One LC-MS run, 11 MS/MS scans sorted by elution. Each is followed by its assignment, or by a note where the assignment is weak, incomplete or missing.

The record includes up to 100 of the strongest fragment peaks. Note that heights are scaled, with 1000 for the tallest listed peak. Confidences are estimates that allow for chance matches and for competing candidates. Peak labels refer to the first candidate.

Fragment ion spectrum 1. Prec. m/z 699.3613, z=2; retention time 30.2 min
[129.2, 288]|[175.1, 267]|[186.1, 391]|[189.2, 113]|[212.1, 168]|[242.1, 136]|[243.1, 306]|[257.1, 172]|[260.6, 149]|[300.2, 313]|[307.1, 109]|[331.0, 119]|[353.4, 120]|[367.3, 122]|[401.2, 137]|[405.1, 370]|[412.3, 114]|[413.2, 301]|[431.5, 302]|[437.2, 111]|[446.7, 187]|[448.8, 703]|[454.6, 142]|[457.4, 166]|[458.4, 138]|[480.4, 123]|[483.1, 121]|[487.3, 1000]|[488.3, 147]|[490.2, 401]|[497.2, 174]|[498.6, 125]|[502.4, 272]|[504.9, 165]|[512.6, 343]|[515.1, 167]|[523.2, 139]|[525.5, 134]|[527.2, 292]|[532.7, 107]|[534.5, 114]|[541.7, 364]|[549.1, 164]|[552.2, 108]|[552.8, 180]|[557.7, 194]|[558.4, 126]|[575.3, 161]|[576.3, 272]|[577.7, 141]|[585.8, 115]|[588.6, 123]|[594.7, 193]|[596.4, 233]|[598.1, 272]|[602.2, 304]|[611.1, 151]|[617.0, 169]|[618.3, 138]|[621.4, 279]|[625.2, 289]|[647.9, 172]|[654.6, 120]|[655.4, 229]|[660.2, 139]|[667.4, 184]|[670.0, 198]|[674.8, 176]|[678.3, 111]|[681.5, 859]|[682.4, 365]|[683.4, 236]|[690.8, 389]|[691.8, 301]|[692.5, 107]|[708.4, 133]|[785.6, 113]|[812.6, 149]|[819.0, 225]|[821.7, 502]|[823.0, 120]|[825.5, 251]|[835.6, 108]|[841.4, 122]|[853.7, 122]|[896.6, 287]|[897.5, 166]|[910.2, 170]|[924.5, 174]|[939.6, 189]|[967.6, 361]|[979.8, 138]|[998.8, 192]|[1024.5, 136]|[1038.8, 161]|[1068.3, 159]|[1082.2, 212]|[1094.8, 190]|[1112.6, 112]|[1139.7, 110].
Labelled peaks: 448.8 = b8 2+ | 690.8 = parent-H2O 2+ | 967.6 = b9 | 300.2 = a2 | 431.5 = y5 | 413.2 = y5-H2O or b7 2+ | 129.2 = a1 | 896.6 = b8 | 502.4 = y6 | 825.5 = b7 | 655.4 = a5 | 897.5 = b8 13C | 457.4 = b3 | 1024.5 = b10
Best hit: RK[Carbamyl]EPEAAAAGGGQI - weak; [Carbamyl]-RKEPEAAAAGGGQI - weak

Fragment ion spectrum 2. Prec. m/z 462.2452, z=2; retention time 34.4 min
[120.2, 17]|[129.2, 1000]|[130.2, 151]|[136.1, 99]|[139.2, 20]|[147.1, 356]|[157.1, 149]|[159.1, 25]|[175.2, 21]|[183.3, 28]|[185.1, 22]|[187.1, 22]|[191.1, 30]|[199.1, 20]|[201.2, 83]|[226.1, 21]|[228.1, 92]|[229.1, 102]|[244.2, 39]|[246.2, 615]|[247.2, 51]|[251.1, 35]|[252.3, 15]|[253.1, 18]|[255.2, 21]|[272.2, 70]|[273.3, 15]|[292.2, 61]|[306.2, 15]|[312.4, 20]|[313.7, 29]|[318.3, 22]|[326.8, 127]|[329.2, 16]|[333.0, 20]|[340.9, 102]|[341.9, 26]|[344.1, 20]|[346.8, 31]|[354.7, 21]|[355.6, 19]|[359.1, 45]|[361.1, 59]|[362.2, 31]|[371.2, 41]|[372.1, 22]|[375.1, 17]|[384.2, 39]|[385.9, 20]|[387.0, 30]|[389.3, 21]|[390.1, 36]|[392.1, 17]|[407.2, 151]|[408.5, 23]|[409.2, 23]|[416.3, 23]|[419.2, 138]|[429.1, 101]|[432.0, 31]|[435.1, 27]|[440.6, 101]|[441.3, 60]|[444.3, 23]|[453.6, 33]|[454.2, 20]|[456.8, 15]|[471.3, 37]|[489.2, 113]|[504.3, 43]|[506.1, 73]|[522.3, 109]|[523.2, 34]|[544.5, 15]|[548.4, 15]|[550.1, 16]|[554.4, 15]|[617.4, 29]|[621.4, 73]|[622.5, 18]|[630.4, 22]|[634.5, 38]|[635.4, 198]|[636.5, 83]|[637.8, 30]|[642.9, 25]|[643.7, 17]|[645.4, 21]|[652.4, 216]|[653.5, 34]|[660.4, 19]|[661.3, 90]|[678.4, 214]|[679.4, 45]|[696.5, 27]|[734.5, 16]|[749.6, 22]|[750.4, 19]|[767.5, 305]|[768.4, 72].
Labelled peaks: 129.2 = a1 | 246.2 = y2 | 147.1 = y1 | 767.5 = y6 | 652.4 = y5 | 678.4 = b5 | 635.4 = y5-NH3 | 407.2 = a3 | 157.1 = b1 | 326.8 = y5 2+ | 489.2 = y4 | 229.1 = y2-NH3 | 136.1 = imm Y | 228.1 = y2-H2O | 661.3 = b5-NH3 | 636.5 = y5-NH3 13C | 768.4 = y6 13C | 272.2 = b2 | 361.1 = y3 | 679.4 = b5 13C | 244.2 = a2 | 471.3 = y4-H2O | 653.5 = y5 13C | 435.1 = b3
Best hit: [Carbamyl]-IDYKDVK - strong
Monoisotopic mass: 922.4760 Da
Residues the ladder does not order: none

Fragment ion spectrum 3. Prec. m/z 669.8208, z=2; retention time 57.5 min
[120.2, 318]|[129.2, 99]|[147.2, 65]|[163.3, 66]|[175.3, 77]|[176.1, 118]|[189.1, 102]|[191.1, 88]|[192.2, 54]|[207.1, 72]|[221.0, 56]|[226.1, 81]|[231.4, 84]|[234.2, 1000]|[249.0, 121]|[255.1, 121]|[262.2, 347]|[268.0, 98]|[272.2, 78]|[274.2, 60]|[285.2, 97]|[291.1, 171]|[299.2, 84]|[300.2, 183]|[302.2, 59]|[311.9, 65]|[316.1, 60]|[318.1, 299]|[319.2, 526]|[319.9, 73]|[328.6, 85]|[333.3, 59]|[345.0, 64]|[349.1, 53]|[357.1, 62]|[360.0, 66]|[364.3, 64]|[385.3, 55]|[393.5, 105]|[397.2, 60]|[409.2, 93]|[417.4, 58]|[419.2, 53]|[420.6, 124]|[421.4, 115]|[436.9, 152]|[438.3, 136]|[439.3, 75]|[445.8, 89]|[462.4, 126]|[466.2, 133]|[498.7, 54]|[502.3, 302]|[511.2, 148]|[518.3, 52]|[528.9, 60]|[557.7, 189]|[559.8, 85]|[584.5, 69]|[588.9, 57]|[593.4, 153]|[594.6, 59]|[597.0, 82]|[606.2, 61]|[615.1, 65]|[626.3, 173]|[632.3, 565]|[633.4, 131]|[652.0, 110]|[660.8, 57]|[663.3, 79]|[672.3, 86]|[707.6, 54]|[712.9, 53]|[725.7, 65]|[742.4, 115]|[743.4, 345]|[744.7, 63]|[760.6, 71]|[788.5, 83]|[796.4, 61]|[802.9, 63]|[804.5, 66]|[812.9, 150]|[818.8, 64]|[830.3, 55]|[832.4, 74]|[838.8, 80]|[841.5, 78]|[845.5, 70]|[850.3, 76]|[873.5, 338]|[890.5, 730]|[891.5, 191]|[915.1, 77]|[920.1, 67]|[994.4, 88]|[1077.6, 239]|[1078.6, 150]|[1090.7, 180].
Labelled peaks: 234.2 = y2 or a2 | 632.3 = y6 | 319.2 = b3 | 262.2 = b2 | 743.4 = y7-NH3 | 873.5 = y8 | 120.2 = imm F | 1077.6 = y10 | 291.1 = y3 or a3 | 1078.6 = y10 13C | 438.3 = a4 | 466.2 = b4 | 633.4 = y6 13C | 742.4 = y7-H2O | 129.2 = y1-H2O | 804.5 = b7 | 147.2 = y1 | 274.2 = y3-NH3 | 518.3 = y5-NH3
Best hit: [Carbamidomethyl]-GFGFIQPEDGSK - moderate

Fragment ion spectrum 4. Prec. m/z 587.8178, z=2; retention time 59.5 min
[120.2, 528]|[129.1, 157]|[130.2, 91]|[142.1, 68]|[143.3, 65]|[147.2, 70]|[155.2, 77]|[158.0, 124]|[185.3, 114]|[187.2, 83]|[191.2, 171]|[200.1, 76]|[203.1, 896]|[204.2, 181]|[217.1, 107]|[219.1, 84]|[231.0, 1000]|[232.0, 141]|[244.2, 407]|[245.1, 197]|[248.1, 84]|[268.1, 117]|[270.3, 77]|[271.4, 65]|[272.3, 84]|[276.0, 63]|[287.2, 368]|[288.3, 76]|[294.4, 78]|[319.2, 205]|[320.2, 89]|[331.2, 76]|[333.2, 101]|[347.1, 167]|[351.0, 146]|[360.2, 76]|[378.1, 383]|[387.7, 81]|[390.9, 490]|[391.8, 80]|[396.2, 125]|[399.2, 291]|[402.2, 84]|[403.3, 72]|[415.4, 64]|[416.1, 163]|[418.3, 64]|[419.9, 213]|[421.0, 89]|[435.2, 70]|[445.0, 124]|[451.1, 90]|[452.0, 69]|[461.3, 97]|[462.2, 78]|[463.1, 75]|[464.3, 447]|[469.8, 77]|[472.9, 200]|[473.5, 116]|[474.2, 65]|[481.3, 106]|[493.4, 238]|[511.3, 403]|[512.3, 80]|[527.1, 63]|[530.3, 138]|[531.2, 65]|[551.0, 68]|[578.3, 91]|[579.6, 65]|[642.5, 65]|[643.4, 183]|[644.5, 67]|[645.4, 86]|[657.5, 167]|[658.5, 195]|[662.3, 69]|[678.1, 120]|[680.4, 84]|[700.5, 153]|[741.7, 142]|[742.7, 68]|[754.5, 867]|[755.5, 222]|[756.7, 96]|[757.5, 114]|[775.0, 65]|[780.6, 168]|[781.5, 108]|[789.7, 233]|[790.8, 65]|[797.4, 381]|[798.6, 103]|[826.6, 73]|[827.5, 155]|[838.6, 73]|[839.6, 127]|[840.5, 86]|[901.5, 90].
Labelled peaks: nothing assigned
Best hit: no confident match

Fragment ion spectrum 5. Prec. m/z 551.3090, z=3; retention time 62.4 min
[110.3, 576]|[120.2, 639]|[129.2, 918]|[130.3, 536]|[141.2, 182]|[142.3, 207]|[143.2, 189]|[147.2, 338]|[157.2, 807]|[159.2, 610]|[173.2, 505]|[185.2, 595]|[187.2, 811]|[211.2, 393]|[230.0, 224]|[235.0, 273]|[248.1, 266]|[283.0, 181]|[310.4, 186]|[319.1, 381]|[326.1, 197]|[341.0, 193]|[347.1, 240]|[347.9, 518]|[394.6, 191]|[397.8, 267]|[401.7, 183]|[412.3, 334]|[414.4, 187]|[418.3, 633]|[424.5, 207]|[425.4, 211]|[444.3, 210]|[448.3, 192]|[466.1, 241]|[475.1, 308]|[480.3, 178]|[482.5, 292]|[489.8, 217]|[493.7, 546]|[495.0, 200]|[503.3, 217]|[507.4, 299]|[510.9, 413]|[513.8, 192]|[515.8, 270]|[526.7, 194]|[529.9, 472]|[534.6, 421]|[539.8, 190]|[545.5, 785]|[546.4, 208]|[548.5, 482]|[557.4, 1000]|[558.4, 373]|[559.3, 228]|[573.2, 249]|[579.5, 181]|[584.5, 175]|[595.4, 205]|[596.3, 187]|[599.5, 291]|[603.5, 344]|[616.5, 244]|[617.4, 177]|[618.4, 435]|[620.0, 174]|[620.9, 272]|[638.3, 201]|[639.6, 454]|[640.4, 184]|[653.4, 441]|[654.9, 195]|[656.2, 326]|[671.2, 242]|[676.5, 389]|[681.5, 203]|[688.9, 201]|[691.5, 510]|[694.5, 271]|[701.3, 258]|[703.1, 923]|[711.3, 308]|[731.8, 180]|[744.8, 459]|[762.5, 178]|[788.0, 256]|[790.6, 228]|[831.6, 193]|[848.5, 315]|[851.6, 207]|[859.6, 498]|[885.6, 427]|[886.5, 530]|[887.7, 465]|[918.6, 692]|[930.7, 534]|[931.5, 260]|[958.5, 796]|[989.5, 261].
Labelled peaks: 557.4 = y5 | 703.1 = b12 2+ | 129.2 = y1-H2O | 157.2 = b2 2+ | 958.5 = b8 | 159.2 = imm W | 110.3 = imm H | 859.6 = b7 | 548.5 = b9 2+ | 653.4 = b11 2+ | 558.4 = y5 13C | 147.2 = y1 | 694.5 = y6 | 616.5 = b5 | 414.4 = b3 | 620.0 = y11 2+
Best hit: [Carbamyl]-RLTMAWGVHPIVTK - moderate

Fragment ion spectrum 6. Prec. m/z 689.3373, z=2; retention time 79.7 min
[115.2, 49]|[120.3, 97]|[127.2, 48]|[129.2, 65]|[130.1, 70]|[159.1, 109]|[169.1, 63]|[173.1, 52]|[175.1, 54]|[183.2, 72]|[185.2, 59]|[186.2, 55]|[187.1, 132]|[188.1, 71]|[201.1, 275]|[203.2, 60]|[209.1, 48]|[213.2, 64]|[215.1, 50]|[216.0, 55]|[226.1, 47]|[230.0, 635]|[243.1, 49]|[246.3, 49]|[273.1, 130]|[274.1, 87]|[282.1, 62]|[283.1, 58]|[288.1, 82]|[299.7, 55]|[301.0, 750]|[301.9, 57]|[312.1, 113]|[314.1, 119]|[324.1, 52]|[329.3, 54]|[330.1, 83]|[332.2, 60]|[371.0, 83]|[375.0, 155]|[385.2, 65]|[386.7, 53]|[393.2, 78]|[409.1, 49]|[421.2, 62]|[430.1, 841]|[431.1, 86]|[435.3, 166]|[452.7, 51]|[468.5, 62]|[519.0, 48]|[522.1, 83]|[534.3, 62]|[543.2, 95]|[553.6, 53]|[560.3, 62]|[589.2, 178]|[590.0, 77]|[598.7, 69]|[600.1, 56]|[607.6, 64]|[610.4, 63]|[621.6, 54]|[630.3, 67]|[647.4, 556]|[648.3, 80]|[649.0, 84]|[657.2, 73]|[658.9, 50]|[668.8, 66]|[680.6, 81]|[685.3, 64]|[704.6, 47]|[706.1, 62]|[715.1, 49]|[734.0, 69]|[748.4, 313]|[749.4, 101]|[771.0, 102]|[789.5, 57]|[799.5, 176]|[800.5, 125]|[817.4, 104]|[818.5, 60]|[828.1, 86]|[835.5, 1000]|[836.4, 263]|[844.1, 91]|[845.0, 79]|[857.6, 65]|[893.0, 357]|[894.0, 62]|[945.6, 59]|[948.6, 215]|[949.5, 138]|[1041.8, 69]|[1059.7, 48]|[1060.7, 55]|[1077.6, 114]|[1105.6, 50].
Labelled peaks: 835.5 = y7 | 430.1 = b4 | 301.0 = b3 | 230.0 = b2 | 647.4 = y5 | 748.4 = y6 | 836.4 = y7 13C | 948.6 = y8 | 435.3 = y3 | 375.0 = y6 2+ | 949.5 = y8 13C | 273.1 = a3 | 1077.6 = y9 | 817.4 = y7-H2O | 749.4 = y6 13C | 120.3 = imm F | 543.2 = b5 | 431.1 = b4 13C | 680.6 = parent-H2O 2+ | 648.3 = y5 13C | 630.3 = b6 | 175.1 = y1
Best hit: [Carbamyl]-GEAELSTPDFIR - strong
Monoisotopic mass: 1376.6572 Da
Residues the ladder does not order: G1-E2, P8-D9, F10-I11

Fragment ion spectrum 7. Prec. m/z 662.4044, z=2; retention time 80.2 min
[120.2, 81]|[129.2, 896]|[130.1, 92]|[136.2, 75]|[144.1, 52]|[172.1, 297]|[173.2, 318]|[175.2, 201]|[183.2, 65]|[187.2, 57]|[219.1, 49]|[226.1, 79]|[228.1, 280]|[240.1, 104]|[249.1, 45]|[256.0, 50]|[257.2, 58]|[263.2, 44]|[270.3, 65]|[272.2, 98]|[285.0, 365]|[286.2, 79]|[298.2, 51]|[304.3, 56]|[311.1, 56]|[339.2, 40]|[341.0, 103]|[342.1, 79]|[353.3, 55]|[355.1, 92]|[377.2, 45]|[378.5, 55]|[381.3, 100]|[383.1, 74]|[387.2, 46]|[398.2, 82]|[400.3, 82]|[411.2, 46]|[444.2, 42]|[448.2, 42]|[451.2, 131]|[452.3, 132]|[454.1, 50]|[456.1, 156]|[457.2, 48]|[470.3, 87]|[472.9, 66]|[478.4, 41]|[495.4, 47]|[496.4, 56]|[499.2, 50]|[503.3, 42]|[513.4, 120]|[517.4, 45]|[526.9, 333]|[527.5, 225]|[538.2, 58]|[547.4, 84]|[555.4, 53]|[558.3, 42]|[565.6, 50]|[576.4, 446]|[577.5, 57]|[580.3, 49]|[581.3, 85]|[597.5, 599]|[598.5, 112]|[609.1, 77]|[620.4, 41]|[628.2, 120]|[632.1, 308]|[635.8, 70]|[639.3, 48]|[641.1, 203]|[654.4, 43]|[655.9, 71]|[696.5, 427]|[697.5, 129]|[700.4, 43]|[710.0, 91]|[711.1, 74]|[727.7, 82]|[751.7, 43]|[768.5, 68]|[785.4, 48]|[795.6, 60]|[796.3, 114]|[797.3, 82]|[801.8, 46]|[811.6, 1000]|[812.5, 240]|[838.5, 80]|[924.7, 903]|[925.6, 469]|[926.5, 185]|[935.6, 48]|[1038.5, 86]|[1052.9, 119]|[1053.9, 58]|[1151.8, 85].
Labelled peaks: 811.6 = y7 | 924.7 = y8 | 597.5 = y5 | 925.6 = y8 13C | 576.4 = y10 2+ | 696.5 = y6 | 526.9 = y9 2+ | 173.2 = b1 | 812.5 = y7 13C | 175.2 = y1 | 697.5 = y6 13C | 513.4 = b4 | 1052.9 = y9 | 598.5 = y5 13C | 272.2 = b2 | 1151.8 = y10 | 400.3 = b3 | 257.2 = y2-NH3 | 1053.9 = y9 13C | 496.4 = b4-NH3 | 495.4 = b4-H2O | 387.2 = y3
Best hit: [Carbamyl]-EVKIDVPLIVR - strong
Monoisotopic mass: 1322.7922 Da
Residues the ladder does not order: P7-L8, I9-V10

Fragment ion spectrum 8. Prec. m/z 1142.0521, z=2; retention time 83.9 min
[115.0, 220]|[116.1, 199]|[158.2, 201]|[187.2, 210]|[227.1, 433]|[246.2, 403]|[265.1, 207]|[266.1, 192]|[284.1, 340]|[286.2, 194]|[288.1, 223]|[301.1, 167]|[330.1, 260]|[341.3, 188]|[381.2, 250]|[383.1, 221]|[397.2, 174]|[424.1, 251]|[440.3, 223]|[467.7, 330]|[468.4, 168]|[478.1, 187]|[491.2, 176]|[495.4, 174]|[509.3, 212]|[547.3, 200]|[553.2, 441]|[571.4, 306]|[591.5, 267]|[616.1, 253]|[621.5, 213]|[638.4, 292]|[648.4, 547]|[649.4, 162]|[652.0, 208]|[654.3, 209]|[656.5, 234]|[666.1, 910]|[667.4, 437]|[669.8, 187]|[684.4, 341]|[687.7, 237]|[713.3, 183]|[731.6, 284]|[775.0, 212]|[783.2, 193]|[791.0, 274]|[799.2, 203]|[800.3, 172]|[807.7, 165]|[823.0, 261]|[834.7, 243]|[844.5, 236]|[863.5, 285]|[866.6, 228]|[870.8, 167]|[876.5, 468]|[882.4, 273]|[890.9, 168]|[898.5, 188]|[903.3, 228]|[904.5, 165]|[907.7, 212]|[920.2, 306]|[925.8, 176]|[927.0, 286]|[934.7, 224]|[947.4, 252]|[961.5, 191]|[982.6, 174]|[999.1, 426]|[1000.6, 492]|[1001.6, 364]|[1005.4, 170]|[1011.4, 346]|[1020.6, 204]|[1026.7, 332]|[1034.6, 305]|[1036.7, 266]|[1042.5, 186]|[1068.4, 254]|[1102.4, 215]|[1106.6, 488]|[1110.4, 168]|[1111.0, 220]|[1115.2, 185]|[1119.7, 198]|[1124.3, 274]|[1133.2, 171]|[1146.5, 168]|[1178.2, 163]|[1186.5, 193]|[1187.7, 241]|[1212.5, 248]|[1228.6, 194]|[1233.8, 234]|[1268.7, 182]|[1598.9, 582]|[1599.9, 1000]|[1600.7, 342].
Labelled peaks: 1598.9 = y15 | 1000.6 = y10 | 553.2 = b6-H2O | 246.2 = y2 | 1001.6 = y10 13C | 684.4 = b7 | 284.1 = b3 | 571.4 = b6 | 656.5 = a7 | 903.3 = y9 | 158.2 = y1-NH3 | 1186.5 = y12 | 341.3 = b4 | 982.6 = y10-H2O
Best hit: GPEGTEIPWESVPTDALAADAR as its M+1 isotope - strong
Monoisotopic mass: 2281.0863 Da
Residues the ladder does not order: G1-E3, T5-E6, P8-E10, S11-V12, T14-D20, A21-R22

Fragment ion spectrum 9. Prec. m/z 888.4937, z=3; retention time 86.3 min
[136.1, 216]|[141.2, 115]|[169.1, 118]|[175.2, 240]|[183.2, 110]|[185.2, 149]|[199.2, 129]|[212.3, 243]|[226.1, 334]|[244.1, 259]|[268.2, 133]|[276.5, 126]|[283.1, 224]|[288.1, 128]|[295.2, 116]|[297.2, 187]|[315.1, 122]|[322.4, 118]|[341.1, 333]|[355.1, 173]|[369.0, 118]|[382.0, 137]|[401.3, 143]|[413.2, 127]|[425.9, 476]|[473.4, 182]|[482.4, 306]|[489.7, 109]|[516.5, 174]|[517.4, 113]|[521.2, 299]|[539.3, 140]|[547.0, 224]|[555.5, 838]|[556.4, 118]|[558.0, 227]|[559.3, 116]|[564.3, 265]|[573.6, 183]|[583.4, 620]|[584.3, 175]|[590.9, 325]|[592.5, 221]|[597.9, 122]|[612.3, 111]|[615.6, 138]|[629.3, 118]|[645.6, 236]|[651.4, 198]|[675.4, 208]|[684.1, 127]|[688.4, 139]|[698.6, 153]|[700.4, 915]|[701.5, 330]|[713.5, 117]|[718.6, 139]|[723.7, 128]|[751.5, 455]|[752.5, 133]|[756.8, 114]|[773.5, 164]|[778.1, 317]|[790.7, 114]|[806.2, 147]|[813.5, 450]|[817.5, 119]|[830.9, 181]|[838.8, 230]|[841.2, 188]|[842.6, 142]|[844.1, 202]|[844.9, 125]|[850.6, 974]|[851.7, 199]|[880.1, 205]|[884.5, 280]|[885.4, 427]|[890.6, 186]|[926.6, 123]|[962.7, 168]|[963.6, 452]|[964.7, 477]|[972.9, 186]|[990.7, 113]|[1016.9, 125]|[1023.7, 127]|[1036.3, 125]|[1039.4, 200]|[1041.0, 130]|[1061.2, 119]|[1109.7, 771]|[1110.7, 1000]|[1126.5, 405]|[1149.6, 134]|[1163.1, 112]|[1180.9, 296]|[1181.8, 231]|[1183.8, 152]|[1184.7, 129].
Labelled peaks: 850.6 = b8 | 700.4 = y6 | 555.5 = y10 2+ or a5 | 1109.7 = y10 | 583.4 = b5 | 425.9 = b8 2+ | 751.5 = b7 | 963.6 = b9 | 813.5 = y7 | 1126.5 = b10 | 341.1 = b6 2+ | 701.5 = y6 13C | 590.9 = y11 2+ | 778.1 = b15 2+ | 482.4 = b9 2+ | 1180.9 = y11 | 884.5 = y8 | 175.2 = y1 | 1181.8 = y11 13C | 592.5 = b11 2+ | 136.1 = imm Y | 851.7 = b8 13C | 890.6 = b17 2+ | 584.3 = b5 13C | 516.5 = y4 | 1183.8 = b11 | 401.3 = y3 | 268.2 = b2-NH3 | 752.5 = b7 13C | 1184.7 = b11 13C | 288.1 = y2 | 629.3 = y5
Best hit: RQGQIPAVIYGGN[Deamidated]QAPQAIAIDLIR - moderate; RQGQIPAVIYGGNQ[Deamidated]APQAIAIDLIR - very weak

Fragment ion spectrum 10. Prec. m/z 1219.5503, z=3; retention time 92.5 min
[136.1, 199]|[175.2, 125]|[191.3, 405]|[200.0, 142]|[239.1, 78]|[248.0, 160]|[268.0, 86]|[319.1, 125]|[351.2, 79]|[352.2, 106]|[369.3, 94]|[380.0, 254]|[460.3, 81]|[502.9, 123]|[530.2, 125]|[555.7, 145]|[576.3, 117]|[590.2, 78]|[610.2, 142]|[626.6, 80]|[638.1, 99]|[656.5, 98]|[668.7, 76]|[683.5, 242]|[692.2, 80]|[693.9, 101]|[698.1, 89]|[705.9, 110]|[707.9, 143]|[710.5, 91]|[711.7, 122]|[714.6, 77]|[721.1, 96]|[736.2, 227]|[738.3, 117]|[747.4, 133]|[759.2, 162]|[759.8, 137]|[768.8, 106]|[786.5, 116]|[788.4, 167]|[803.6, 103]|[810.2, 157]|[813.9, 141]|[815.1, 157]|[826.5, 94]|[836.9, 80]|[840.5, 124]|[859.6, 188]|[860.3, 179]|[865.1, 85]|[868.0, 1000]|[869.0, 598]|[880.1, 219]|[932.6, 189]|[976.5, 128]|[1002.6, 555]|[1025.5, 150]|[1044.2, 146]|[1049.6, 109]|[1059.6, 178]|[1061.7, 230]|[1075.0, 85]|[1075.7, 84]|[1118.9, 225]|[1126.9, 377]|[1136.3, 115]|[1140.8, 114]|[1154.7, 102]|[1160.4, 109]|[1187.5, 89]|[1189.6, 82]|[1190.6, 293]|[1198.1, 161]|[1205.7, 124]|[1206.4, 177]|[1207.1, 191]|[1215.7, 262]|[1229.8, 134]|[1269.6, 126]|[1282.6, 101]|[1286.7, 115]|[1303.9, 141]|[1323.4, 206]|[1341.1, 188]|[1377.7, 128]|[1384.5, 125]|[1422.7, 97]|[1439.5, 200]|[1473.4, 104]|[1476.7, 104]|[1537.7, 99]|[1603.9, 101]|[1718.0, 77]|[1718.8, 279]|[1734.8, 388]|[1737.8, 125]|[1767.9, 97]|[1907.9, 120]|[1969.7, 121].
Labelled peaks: 868.0 = y16 2+ | 1002.6 = y9 | 191.3 = b1 | 1734.8 = y16 | 683.5 = y12 2+ | 136.1 = imm Y | 932.6 = b8 | 610.2 = y11 2+ | 1377.7 = b12 | 175.2 = y1 | 319.1 = b3 | 1140.8 = y21 2+ | 352.2 = y3-NH3 | 1422.7 = y13 | 369.3 = y3 | 710.5 = y7 | 692.2 = y7-H2O | 351.2 = y3-H2O | 1718.0 = y16-NH3
Best hit: [Carbamyl]-FGADPYHTGFQLDSTELPTNGFTDYEGGNLGHR - strong
Monoisotopic mass: 3655.6240 Da
Residues the ladder does not order: G2-A3, D4-T8, G9-L12, D13-L17, P18-N20, T23-D24, Y25-E26, G27-L30, G31-H32

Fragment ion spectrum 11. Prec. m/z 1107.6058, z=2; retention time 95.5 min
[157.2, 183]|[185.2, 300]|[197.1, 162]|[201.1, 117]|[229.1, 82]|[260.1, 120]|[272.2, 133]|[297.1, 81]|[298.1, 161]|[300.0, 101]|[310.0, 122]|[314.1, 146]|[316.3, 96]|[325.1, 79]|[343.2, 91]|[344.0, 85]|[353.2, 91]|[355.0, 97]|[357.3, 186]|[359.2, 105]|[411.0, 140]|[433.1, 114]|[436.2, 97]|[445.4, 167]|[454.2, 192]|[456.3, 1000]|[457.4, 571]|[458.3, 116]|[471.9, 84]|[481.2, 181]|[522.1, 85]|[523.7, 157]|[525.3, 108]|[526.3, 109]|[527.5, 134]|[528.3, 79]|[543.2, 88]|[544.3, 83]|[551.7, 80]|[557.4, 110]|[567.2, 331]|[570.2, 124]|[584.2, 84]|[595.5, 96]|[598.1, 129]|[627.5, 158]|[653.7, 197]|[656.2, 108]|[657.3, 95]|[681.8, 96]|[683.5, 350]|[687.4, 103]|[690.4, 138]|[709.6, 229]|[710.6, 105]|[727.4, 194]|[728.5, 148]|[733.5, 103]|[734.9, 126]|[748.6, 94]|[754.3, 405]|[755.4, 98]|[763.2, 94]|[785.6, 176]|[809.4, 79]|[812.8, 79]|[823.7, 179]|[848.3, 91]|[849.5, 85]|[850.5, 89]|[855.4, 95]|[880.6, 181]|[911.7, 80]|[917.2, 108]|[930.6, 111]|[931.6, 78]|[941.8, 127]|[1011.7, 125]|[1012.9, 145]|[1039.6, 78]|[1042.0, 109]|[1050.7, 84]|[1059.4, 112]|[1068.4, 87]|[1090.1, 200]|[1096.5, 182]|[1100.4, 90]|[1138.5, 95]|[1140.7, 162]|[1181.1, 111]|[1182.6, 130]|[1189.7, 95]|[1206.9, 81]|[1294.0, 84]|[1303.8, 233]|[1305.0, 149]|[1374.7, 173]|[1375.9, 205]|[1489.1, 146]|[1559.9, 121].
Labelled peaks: 456.3 = y4 | 754.3 = y8 | 683.5 = y7 | 185.2 = b2 | 1303.8 = y13 | 727.4 = b8 | 357.3 = a4 | 157.2 = a2 | 1374.7 = y14 | 1140.7 = y12 | 1305.0 = y13 13C | 314.1 = b3 | 1011.7 = y11 | 260.1 = y2 | 557.4 = b6 | 656.2 = b7 | 359.2 = y3 | 755.4 = y8 13C
Best hit: LAEAN[Deamidated]GVALAYEASVAGGIPVIK - strong
Monoisotopic mass: 2213.1943 Da
Residues the ladder does not order: L1-A2, A4-G6, A13-V15, G17-I19, I22-K23

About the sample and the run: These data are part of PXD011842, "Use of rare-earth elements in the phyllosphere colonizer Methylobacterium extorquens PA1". The analysed material came from Methylorubrum extorquens PA1. Experimental condition: strain: PA1; material: bacterial cells. Digestion: trypsin. These are HCD spectra acquired on Orbitrap Fusion. Fragment tolerance: 0.5 m/z.